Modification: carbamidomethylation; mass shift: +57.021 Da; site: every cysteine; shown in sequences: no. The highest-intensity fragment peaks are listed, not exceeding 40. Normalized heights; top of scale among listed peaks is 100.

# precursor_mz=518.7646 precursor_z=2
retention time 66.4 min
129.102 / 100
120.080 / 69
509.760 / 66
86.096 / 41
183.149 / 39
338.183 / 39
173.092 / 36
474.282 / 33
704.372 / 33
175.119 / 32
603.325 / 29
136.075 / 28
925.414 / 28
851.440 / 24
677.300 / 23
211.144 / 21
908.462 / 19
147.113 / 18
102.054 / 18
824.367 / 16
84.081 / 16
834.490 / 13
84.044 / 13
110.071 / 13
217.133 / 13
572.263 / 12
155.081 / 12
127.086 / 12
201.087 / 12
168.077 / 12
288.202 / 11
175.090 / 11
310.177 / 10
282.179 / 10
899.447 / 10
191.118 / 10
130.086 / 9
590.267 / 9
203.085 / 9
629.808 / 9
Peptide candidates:
#1 QGFTEWIR (confidence 99%)
Formula: C48H69N13O13
Monoisotopic mass: 1035.5138 Da
Error: +0.8 ppm
Share of listed intensity explained: 43%
Protein: MC family transporter, putative (TGME49_249702, A0A125YVW4)
Measured neutral mass: 1035.515 Da
Marked peaks: 175.119 is y1; 288.202 is y2; 474.282 is y3; 603.325 is y4; 704.372 is y5; 851.440 is y6; 908.462 is y7; 168.077 is b2-H2O; 509.760 is prec-H2O++; 84.044 is imm. E-H2O; 86.096 is imm. L/I; 102.054 is imm. E; 120.080 is imm. F

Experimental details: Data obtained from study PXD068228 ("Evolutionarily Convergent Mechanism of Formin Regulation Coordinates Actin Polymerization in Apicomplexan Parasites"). Sample from Toxoplasma gondii ME49. Recorded for this sample: strain: ME49; extract: in-gel tryptic digest. For digestion, trypsin was used. The data come from Orbitrap Eclipse.